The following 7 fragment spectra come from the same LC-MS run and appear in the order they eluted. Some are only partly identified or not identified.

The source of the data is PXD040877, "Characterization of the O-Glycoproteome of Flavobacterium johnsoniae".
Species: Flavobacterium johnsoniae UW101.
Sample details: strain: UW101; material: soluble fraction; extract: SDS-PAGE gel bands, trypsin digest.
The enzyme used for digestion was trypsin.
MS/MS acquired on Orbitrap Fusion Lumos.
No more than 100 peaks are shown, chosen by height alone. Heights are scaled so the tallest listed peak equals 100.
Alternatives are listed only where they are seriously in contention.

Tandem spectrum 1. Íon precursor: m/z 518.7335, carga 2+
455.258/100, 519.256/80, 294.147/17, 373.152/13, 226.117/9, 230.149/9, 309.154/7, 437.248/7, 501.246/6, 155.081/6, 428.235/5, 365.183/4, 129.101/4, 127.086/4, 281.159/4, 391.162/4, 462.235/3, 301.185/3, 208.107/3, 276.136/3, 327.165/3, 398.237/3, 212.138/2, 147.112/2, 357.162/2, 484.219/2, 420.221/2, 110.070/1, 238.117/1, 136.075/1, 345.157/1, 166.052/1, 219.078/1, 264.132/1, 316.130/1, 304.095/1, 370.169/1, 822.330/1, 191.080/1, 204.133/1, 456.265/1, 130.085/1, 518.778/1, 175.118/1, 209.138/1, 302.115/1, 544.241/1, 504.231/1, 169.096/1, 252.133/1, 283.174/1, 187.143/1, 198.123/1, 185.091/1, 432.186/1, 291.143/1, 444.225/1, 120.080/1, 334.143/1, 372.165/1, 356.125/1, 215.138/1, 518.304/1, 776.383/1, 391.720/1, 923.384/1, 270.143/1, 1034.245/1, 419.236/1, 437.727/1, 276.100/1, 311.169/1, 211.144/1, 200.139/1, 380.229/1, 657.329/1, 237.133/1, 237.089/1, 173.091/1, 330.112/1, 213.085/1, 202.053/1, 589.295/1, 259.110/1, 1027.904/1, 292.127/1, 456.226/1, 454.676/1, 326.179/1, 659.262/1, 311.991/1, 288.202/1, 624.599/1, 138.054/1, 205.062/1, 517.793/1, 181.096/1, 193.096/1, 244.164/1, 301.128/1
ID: unknown

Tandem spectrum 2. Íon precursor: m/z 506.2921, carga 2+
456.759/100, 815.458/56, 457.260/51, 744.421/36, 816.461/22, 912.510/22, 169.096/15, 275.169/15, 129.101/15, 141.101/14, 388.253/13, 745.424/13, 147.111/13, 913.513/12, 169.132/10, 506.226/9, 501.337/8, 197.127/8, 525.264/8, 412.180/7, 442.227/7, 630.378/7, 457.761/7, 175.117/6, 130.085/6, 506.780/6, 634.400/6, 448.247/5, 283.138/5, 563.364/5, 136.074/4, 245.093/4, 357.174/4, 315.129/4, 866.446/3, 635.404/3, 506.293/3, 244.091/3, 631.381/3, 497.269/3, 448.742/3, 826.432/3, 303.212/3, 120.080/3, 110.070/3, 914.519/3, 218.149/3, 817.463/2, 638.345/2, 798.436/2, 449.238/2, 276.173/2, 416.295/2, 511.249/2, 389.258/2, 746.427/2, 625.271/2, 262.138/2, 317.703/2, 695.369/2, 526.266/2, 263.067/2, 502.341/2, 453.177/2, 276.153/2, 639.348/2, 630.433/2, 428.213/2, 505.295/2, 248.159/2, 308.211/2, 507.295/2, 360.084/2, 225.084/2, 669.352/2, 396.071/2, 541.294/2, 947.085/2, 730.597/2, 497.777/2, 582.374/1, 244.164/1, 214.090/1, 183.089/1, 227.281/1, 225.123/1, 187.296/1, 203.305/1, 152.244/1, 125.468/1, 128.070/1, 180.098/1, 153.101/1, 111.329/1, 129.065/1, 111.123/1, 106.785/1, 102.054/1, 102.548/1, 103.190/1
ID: VPANEIIGAK
Certainty: firm, 99%
Mods: none; Order not fixed by the main ion series: none
Identified fragments:
  102.054 imm. E
  129.065 internal-GA
  129.101 y1-H2O
  130.085 y1-NH3
  141.101 internal-PA-CO
  147.111 y1
  169.096 internal-PA
  169.132 a2
  197.127 b2
  218.149 y2
  244.091 internal-NE
  275.169 y3
  276.173 y3 isotope
  283.138 internal-PAN
  315.129 internal-ANE
  357.174 internal-NEI
  388.253 y4
  389.258 y4 isotope
  412.180 internal-PANE
  428.213 internal-ANEI
  448.247 y9-NH3++
  456.759 y9++
  457.260 y9++ isotope
  457.761 y9++ 2nd isotope
  497.777 prec-NH3++
  501.337 y5
  502.341 y5 isotope
  506.293 prec++
  511.249 b5
  525.264 internal-PANEI
  526.266 internal-PANEI isotope
  630.378 y6
  631.381 y6 isotope
  638.345 internal-PANEII
  639.348 internal-PANEII isotope
  744.421 y7
  745.424 y7 isotope
  746.427 y7 2nd isotope
  798.436 y8-NH3
  815.458 y8
  816.461 y8 isotope
  817.463 y8 2nd isotope
  912.510 y9
  913.513 y9 isotope
  914.519 y9 2nd isotope

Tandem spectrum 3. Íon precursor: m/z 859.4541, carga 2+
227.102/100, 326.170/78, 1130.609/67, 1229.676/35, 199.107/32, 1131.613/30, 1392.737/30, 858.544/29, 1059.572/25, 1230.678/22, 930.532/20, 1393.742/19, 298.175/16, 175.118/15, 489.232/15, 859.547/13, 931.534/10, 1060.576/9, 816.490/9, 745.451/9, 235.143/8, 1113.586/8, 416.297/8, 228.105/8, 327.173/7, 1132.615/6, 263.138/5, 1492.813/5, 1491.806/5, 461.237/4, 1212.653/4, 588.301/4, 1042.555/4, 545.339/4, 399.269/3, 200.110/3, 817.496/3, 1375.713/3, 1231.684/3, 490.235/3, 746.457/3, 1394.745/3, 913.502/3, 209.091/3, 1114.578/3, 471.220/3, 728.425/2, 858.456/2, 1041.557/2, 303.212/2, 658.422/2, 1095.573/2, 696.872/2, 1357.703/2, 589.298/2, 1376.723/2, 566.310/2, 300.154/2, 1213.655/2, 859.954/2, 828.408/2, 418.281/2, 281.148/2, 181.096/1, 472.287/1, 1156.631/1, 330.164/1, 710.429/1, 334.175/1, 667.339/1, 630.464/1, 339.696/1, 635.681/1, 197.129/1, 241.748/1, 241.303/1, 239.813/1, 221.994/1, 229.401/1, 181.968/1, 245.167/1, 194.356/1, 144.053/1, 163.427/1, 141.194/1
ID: [Delta:H(2)C(2)]-EAVYVAENASLELKR
Certainty: good, 90%
Mods: an acetaldehyde adduct on the N-terminus; Order not fixed by the main ion series: E1-A2
Identified fragments:
  175.118 y1
  199.107 a2
  200.110 a2 isotope
  209.091 b2-H2O
  227.102 b2
  228.105 b2 isotope
  235.143 internal-VY-CO
  263.138 internal-VY
  298.175 a3
  300.154 internal-VAE
  303.212 y2
  326.170 b3
  327.173 b3 isotope
  330.164 internal-SLE
  334.175 internal-AVY
  399.269 y3-NH3
  416.297 y3
  461.237 a4
  471.220 b4-H2O
  489.232 b4
  490.235 b4 isotope
  545.339 y4
  588.301 b5
  658.422 y5
  696.872 y12++
  728.425 y6-NH3
  745.451 y6
  746.457 y6 isotope
  816.490 y7
  817.496 y7 isotope
  913.502 y8-NH3
  930.532 y8
  931.534 y8 isotope
  1041.557 y9-H2O
  1042.555 y9-NH3
  1059.572 y9
  1060.576 y9 isotope
  1113.586 y10-NH3
  1130.609 y10
  1131.613 y10 isotope
  1132.615 y10 2nd isotope
  1212.653 y11-NH3
  1213.655 y11-NH3 isotope
  1229.676 y11
  1230.678 y11 isotope
  1231.684 y11 2nd isotope
  1375.713 y12-NH3
  1376.723 y12-NH3 isotope
  1392.737 y12
  1393.742 y12 isotope
  1394.745 y12 2nd isotope
  1491.806 y13
  1492.813 y13 isotope

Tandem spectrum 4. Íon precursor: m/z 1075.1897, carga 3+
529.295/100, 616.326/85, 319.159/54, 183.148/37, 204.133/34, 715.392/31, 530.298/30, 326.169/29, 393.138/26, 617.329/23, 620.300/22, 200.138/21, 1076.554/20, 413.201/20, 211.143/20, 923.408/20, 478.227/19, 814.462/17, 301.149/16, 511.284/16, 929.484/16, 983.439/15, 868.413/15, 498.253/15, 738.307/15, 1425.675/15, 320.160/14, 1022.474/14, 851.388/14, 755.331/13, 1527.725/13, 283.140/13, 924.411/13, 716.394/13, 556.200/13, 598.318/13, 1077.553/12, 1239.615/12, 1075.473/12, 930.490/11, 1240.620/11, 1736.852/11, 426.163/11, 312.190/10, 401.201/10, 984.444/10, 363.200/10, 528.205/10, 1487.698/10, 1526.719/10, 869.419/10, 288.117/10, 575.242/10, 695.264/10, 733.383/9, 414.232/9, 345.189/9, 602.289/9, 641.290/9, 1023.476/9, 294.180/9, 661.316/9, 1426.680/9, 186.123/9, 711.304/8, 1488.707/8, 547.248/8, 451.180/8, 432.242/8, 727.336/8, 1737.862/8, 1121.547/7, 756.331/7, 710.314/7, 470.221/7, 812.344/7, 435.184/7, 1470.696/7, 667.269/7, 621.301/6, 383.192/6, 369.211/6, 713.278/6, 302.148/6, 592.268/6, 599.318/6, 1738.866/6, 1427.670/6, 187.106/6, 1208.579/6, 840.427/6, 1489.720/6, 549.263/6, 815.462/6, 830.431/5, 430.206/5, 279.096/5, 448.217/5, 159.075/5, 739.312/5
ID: AKYDNYIN[Deamidated]GKFTAPITGEYFDVVSPIDGK
Certainty: firm, 98%
Mods: deamidation on N8; Order not fixed by the main ion series: A1-K2, G9-A13, P14-I15, G17-E18, Y19-F20, G28-K29
Identified fragments:
  159.075 internal-TG
  183.148 internal-PI-CO
  186.123 y2-H2O
  187.106 y2-NH3
  200.138 b2
  204.133 y2
  211.143 internal-PI
  279.096 internal-YD
  288.117 internal-TGE
  294.180 internal-PIT-H2O
  301.149 y3-H2O
  302.148 internal-FTA-H2O
  312.190 internal-PIT
  319.159 y3
  320.160 internal-FTA
  326.169 internal-PID
  345.189 b3-H2O
  363.200 b3
  369.211 internal-PITG
  383.192 internal-PIDG
  393.138 internal-YDN
  401.201 internal-ITGE
  413.201 internal-SPID
  414.232 y4-H2O
  426.163 internal-YFD
  432.242 y4
  448.217 internal-N[Deamidated]GKF
  451.180 internal-TGEY
  478.227 b4
  498.253 internal-PITGE
  511.284 y5-H2O
  529.295 y5
  530.298 y5 isotope
  556.200 internal-YDNY
  575.242 b5-NH3
  592.268 b5
  598.318 y6-H2O
  599.318 y6-H2O isotope
  616.326 y6
  617.329 y6 isotope
  661.316 internal-PITGEY
  715.392 y7
  716.394 y7 isotope
  727.336 a6
  738.307 b6-NH3
  739.312 b6-NH3 isotope
  755.331 b6
  756.331 b6 isotope
  814.462 y8
  815.462 y8 isotope
  840.427 b15-H2O++
  851.388 b7-NH3
  868.413 b7
  869.419 b7 isotope
  929.484 y9
  930.490 y9 isotope
  983.439 b8
  984.444 b8 isotope
  1239.615 y11
  1240.620 y11 isotope
  1425.675 y13
  1426.680 y13 isotope
  1487.698 b13
  1488.707 b13 isotope
  1489.720 b13 2nd isotope
  1526.719 y14
  1527.725 y14 isotope
  1736.852 y16
  1737.862 y16 isotope
  1738.866 y16 2nd isotope

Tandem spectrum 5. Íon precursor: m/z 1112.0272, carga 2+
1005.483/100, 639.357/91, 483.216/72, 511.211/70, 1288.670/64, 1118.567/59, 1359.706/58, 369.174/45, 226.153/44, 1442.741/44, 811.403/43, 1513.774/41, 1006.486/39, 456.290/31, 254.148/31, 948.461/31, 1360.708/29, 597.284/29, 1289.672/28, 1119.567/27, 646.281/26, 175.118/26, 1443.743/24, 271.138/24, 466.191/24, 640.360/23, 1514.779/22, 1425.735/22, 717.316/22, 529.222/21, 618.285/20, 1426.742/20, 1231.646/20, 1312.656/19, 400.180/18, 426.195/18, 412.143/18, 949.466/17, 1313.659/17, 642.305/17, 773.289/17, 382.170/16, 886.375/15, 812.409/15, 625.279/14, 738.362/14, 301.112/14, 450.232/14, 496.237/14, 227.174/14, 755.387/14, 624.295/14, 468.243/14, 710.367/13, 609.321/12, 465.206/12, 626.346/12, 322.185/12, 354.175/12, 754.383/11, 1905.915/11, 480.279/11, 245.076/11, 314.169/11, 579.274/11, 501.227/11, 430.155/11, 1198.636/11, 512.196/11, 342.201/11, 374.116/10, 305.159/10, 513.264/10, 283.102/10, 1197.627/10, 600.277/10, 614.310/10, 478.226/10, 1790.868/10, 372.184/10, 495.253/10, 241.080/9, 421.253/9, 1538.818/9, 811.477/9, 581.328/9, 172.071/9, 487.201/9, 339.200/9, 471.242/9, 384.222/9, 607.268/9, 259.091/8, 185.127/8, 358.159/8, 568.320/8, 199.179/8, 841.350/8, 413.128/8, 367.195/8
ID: [Delta:H(2)C(2)]-NLDGGYAM[Oxidation]AGLLGHGDAFVFR
Certainty: good, 90%
Mods: an acetaldehyde adduct on the N-terminus and oxidation on M8; Order not fixed by the main ion series: N1-L2
Identified fragments:
  175.118 y1
  199.179 internal-LL-CO
  226.153 a2
  227.174 internal-LL
  254.148 b2
  305.159 y2-NH3
  322.185 y2
  369.174 b3
  421.253 y3
  426.195 b4
  465.206 b5-H2O
  466.191 b5-NH3
  483.216 b5
  568.320 y4
  618.285 a6
  639.357 y5
  640.360 y5 isotope
  646.281 b6
  717.316 b7
  754.383 y6
  811.403 y7
  812.409 y7 isotope
  948.461 y8
  949.466 y8 isotope
  1005.483 y9
  1006.486 y9 isotope
  1118.567 y10
  1119.567 y10 isotope
  1231.646 y11
  1288.670 y12
  1289.672 y12 isotope
  1359.706 y13
  1360.708 y13 isotope
  1442.741 y14-CH4SO
  1443.743 y14-CH4SO isotope
  1513.774 y15-CH4SO
  1514.779 y15-CH4SO isotope
  1905.915 y19-CH4SO

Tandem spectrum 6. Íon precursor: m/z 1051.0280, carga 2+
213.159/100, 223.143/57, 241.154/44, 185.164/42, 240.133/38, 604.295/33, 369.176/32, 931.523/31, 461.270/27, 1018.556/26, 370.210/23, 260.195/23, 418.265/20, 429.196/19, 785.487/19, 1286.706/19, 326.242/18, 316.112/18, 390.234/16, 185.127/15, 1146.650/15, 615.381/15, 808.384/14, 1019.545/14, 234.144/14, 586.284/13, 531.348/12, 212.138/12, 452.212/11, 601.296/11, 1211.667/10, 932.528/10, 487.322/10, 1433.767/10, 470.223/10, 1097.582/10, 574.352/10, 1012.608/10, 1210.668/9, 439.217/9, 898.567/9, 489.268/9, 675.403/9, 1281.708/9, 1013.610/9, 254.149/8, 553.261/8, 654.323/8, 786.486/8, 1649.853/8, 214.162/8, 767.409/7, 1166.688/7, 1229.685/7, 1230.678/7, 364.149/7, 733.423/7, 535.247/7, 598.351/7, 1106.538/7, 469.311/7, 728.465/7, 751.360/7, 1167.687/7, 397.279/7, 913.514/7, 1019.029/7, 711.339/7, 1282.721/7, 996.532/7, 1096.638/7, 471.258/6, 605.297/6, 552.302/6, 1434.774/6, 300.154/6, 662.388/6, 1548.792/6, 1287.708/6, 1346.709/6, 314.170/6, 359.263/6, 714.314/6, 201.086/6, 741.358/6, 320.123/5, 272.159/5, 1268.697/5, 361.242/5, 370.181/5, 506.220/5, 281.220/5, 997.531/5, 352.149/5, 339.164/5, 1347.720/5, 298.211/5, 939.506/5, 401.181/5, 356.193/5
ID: [Delta:H(2)C(2)]-ITFTDFGM[Oxidation]KSPTAMLGTIK
Certainty: good, 90%
Mods: an acetaldehyde adduct on the N-terminus and oxidation on M8; Order not fixed by the main ion series: I1-T2, F3-T4, P11-T12, I18-K19
Identified fragments:
  213.159 a2
  214.162 a2 isotope
  223.143 b2-H2O
  241.154 b2
  254.149 internal-LGT-H2O
  260.195 y2
  272.159 internal-LGT
  320.123 internal-DFG
  361.242 y3
  364.149 internal-FTD
  370.210 b3-H2O
  401.181 internal-PTAM
  418.265 y4
  461.270 a4
  471.258 b4-H2O
  489.268 b4
  531.348 y5
  586.284 b5-H2O
  604.295 b5
  605.297 b5 isotope
  662.388 y6
  711.339 b13-H2O++
  733.423 y7
  751.360 b6
  808.384 b7
  913.514 y9-H2O
  931.523 y9
  932.528 y9 isotope
  1018.556 y10
  1019.029 prec-CH4SO++
  1146.650 y11
  1229.685 y12-CH4SO
  1230.678 y12-CH4SO isotope
  1286.706 y13-CH4SO
  1287.708 y13-CH4SO isotope
  1433.767 y14-CH4SO
  1434.774 y14-CH4SO isotope
  1548.792 y15-CH4SO
  1649.853 y16-CH4SO

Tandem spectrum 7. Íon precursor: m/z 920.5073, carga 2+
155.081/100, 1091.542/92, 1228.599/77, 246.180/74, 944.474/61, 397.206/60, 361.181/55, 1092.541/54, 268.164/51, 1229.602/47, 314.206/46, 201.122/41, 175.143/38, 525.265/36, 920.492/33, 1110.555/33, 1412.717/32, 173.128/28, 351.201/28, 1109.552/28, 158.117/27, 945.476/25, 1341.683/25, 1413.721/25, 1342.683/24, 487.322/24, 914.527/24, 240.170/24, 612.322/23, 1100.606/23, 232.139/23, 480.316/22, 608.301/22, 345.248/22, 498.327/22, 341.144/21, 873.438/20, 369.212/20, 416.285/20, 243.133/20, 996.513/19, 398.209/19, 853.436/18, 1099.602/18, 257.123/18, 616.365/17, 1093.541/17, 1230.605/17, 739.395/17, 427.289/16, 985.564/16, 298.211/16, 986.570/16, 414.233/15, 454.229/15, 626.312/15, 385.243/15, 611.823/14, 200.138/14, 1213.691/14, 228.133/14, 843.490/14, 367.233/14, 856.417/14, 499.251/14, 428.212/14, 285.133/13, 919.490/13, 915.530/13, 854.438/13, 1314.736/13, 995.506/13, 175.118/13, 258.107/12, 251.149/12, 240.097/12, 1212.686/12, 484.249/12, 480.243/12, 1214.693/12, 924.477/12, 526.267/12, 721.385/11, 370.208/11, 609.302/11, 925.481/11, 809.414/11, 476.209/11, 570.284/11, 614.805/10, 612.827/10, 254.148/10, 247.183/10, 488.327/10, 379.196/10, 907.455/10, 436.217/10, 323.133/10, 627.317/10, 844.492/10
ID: SILLALHFANALVDEGR at M+1
Certainty: firm, 99%
Mods: none; Order not fixed by the main ion series: S1-I2, N10-V13
Identified fragments:
  173.128 a2
  175.118 y1
  201.122 b2
  232.139 y2
  257.123 internal-ANA
  298.211 internal-LLA
  314.206 b3
  361.181 y3
  370.208 internal-ANAL
  427.289 b4
  476.209 y4
  480.316 b5-H2O
  498.327 b5
  614.805 y11++
  856.417 y8-NH3
  873.438 y8
  944.474 y9
  945.476 y9 isotope
  1091.542 y10
  1092.541 y10 isotope
  1093.541 y10 2nd isotope
  1228.599 y11
  1229.602 y11 isotope
  1230.605 y11 2nd isotope
  1341.683 y12
  1342.683 y12 isotope
  1412.717 y13
  1413.721 y13 isotope